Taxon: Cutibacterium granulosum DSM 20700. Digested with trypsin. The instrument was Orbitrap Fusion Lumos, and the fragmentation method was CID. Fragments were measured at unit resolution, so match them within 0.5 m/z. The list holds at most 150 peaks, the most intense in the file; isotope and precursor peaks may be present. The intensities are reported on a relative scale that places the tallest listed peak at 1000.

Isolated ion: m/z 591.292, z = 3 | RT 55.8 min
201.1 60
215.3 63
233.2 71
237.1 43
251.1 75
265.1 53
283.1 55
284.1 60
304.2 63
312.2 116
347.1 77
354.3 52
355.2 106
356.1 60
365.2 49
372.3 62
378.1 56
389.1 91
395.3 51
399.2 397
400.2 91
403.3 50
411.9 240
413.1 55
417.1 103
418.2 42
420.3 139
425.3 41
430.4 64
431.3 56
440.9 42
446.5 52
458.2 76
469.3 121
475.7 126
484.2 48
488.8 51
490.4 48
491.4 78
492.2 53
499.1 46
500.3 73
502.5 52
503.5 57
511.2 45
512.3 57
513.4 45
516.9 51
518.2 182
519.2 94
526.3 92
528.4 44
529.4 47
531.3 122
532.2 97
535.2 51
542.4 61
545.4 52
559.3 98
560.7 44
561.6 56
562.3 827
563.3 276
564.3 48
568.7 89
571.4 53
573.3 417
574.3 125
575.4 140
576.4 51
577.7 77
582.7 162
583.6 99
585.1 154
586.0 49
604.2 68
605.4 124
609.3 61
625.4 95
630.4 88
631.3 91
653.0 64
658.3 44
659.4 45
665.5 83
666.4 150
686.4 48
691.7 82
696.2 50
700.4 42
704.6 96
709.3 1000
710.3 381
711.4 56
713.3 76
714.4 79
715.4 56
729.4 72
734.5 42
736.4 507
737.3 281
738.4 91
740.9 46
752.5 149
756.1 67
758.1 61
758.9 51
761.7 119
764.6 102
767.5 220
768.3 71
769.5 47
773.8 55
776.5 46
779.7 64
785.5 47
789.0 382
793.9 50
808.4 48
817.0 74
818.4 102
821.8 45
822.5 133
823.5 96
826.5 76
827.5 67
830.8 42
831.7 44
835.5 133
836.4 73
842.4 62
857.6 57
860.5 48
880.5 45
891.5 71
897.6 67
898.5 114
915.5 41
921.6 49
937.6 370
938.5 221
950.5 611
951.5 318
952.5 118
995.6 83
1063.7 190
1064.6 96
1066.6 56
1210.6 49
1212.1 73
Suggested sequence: RMGLDYVDIFYSHR (99%)
Mods: none
Formula: C80H118N22O22S
Monoisotopic mass: 1770.8512 Da
Intensity explained: 45%
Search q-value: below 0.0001
Measured neutral mass: 1770.854 Da
Residues the ladder does not order: M2-G3, H13-R14
What each peak is:
y2: 312.2
y3: 399.2
y3 iso1: 400.2
y6^2+: 411.9
b4: 458.2
y7^2+: 469.3
b8^2+: 475.7
y4: 562.3
y4 iso1: 563.3
b5: 573.3
b5 iso1: 574.3
y5: 709.3
y5 iso1: 710.3
y11^2+: 714.4
b6: 736.4
b6 iso1: 737.3
y13^2+: 808.4
b7-17: 818.4
y6: 822.5
b7: 835.5
b7 iso1: 836.4
y7: 937.6
y7 iso1: 938.5
b8: 950.5
b8 iso1: 951.5
b9: 1063.7
b9 iso1: 1064.6
b10: 1210.6